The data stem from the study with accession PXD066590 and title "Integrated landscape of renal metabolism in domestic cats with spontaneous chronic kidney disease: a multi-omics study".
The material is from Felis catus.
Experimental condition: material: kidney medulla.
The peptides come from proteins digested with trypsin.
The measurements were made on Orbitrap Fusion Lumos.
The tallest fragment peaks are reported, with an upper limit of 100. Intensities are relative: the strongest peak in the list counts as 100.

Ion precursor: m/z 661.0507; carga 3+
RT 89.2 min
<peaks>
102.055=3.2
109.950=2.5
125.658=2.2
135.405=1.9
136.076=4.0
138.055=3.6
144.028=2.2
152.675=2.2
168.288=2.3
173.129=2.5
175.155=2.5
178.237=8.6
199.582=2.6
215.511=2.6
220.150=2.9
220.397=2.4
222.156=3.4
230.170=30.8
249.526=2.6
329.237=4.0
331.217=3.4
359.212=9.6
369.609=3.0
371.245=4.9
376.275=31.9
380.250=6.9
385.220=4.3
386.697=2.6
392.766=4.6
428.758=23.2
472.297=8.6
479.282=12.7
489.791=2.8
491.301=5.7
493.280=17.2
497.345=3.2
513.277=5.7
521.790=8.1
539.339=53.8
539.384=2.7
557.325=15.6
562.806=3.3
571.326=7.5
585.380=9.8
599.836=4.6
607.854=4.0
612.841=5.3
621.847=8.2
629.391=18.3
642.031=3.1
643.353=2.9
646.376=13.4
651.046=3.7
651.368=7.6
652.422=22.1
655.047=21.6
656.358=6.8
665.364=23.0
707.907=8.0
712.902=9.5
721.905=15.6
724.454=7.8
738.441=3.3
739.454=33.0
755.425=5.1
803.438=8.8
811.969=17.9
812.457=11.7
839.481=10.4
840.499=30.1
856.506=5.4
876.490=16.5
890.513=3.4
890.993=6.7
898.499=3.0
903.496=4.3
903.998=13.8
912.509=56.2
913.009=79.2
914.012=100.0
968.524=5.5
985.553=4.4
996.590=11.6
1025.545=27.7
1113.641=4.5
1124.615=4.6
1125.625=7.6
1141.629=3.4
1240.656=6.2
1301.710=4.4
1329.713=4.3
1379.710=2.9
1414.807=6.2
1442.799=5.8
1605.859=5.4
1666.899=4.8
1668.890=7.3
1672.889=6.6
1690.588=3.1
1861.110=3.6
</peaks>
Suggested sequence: (tmt)-ELIRDEGVTSLYK(tmt), 99%
Mods: a TMT 6/10/11-plex tag on the N-terminus and a TMT 6/10/11-plex tag on K13 | Calculated mass: 1980.1297 Da | Matched intensity: 52% | Source protein: Solute carrier family 25 member 20 (SLC25A20, A0ABI8AT07) | Residues: 255-267 | Precursor neutral mass: 1980.130 Da
Identified fragments: [(539.339, "y2"), (739.454, "y4"), (376.275, "y1"), (230.170, "intact tag"), (840.499, "y5"), (1025.545, "b7-NH3"), (428.758, "b5++"), (665.364, "b10++"), (652.422, "y3"), (655.047, "p-H2O+++"), (811.969, "y12++"), (493.280, "b6++"), (721.905, "b11++"), (996.590, "y7"), (839.481, "b5-NH3"), (585.380, "b3"), (359.212, "b1"), (712.902, "b11-H2O++"), (803.438, "b12++"), (472.297, "b2"), (621.847, "b9++"), (521.790, "b7++"), (724.454, "b4-NH3"), (1125.625, "y8"), (571.326, "b8++"), (656.358, "b10-H2O++"), (1240.656, "y9"), (1414.807, "a11"), (1442.799, "b11"), (513.277, "b7-NH3++"), (968.524, "b6-NH3"), (856.506, "b5"), (1605.859, "b12"), (612.841, "b9-H2O++"), (755.425, "y11++"), (371.245, "b4++"), (1124.615, "b8-NH3"), (985.553, "b6"), (385.220, "internal IRD"), (1329.713, "b10"), (136.076, "immonium Y"), (331.217, "a1"), (562.806, "b8-NH3++"), (102.055, "immonium E"), (489.791, "y7-H2O++")]